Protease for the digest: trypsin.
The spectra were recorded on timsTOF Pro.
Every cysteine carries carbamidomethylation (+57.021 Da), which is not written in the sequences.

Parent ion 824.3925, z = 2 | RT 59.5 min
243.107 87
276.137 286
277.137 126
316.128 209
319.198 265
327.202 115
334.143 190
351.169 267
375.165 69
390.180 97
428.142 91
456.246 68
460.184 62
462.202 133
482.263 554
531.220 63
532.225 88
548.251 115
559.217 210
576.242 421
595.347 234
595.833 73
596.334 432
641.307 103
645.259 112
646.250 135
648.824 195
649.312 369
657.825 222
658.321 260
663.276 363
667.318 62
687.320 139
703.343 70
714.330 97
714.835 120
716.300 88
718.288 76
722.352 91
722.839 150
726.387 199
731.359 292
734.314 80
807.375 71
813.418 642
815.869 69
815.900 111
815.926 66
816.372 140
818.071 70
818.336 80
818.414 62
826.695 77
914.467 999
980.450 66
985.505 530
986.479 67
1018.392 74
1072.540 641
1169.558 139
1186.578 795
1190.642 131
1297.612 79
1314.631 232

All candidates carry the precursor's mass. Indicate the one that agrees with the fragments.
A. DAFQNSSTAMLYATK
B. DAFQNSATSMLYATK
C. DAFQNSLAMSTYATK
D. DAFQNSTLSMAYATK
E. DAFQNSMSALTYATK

B, i.e. DAFQNSATSMLYATK.

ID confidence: firm
Fragment annotation:
y3 319.198
y4 482.263
y5 595.347
y6 726.387
y7 813.418
y8 914.467
y9 985.505
y10 1072.540
y11 1186.578
y12 1314.631
y12^2 657.825
y13^2 731.359
b3 334.143
b4 462.202
b5 576.242
b6 663.276
b7 734.314
y11-NH3 1169.558
y12-NH3 1297.612
y12-H2O^2 648.824
y12-NH3^2 649.312
y13-H2O^2 722.352
y13-NH3^2 722.839
b3-H2O 316.128
b5-NH3 559.217
b6-H2O 645.259
b6-NH3 646.250
b7-H2O 716.300
b8-NH3 818.336
a5 548.251
prec-NH3^2 815.869
int(FQ) 276.137
int(FQN) 390.180
y12^2+i 658.321